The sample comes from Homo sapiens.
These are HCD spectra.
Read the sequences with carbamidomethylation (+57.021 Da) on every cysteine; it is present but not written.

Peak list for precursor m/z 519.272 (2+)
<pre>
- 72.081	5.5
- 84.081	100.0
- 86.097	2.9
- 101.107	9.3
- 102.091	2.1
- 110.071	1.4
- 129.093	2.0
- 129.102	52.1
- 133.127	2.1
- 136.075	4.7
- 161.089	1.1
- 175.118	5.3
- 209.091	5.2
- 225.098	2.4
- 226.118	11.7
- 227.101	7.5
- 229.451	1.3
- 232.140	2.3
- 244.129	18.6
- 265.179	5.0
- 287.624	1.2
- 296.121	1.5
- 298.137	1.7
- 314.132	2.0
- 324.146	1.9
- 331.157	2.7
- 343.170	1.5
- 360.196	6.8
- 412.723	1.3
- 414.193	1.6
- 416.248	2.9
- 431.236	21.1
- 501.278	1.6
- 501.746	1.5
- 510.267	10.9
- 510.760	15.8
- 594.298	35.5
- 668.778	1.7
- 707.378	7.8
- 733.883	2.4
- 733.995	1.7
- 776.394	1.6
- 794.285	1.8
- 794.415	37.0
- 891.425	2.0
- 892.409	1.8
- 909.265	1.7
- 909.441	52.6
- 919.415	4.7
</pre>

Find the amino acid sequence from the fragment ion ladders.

The precursor, m/z 519.272 with charge state 2+, has neutral mass 1036.529 Da.

Stepping through the y ions from the C-terminus, beginning from water plus a proton (19.018):
y1 175.118: +156.100 = R
y2 232.140: +57.022 = G
y3 360.196: +128.056 = Q
y4 431.236: +71.040 = A
y5 594.298: +163.062 = Y
y6 707.378: +113.080 = L/I
y7 794.415: +87.037 = S
y8 909.441: +115.026 = D
From the last y ion to the intact peptide (MH+): 128.10 = K

b series, read from the N-terminus, beginning at a proton (1.007):
b2 244.129: +243.122 = a gap that fits D + K, or R + S (order open)
b3 331.157: +87.028 = S

For the matched peptide, KDSLYAQGR, the calculated mass is 1036.530 Da. Note that the steps do not separate L from I.

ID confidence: 99%
Peak identities:
  84.081 imm. K-NH3
  86.097 imm. L/I
  101.107 a1
  136.075 imm. Y
  175.118 y1
  226.118 b2-H2O
  227.101 b2-NH3
  232.140 y2
  244.129 b2
  314.132 b3-NH3
  331.157 b3
  343.170 y3-NH3
  360.196 y3
  431.236 y4
  510.267 precursor-H2O++
  510.760 precursor-NH3++
  594.298 y5
  707.378 y6
  776.394 y7-H2O
  794.415 y7
  891.425 y8-H2O
  892.409 y8-NH3
  909.441 y8